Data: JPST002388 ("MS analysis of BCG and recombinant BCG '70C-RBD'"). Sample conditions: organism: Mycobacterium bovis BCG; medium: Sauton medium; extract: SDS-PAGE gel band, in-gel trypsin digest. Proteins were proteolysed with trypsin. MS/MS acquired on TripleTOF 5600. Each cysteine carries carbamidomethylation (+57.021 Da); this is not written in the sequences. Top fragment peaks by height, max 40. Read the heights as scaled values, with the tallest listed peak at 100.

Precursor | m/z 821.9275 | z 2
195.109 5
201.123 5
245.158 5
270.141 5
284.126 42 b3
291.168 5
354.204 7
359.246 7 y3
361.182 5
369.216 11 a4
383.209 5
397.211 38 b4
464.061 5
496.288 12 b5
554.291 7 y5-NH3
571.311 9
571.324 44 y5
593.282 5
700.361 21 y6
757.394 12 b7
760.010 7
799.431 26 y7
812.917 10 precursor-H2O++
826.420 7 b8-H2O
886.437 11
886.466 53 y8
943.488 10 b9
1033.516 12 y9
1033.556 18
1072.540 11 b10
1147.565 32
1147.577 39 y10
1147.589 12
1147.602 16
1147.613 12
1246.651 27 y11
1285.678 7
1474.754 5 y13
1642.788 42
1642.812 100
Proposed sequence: PADLVNFSVEPDIAR
Estimated probability: 99%
Precursor mass error: +2.6 ppm; Share of listed intensity explained: 55%; Bonds covered: 10 of 14